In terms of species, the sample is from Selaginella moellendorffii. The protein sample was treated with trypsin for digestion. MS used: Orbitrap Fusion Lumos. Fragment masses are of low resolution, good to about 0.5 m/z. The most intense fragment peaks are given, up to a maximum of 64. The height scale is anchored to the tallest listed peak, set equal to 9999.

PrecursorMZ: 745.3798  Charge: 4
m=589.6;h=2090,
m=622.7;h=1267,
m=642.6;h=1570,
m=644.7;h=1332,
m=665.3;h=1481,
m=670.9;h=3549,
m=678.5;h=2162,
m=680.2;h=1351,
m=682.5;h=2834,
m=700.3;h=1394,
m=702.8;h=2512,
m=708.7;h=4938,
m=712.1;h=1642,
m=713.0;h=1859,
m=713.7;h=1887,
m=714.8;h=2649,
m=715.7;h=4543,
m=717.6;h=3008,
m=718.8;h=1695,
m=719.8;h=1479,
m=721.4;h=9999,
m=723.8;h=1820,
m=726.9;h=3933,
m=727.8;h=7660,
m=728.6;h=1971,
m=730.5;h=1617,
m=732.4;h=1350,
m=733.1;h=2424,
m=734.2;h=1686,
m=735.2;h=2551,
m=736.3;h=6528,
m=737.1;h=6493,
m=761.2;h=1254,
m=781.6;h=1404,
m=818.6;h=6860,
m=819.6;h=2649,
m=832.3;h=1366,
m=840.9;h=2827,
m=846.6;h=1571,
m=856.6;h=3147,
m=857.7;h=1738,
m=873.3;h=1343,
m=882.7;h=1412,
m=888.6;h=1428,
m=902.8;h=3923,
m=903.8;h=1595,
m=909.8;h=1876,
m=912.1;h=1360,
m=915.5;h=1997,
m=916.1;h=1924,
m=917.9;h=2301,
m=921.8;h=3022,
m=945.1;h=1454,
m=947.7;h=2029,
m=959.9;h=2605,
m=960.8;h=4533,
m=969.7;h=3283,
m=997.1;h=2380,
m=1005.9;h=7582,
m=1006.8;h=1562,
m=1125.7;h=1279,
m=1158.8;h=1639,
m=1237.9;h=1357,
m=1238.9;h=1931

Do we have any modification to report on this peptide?
No modifications to list.

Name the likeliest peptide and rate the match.
LDELKQEIPEKHETINNETQELEAK
Assignment confidence: 99%

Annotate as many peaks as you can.
y5 (589.6), y17+++ (670.9), y18+++ (708.7), y6 (717.6), y6 isotope (718.8), b18+++ (721.4), y7 (818.6), y7 isotope (819.6), b7 (856.6), b7 isotope (857.7), b15++ (902.8), y8 (947.7), b16++ (959.9), b8 (969.7), y17++ (1005.9)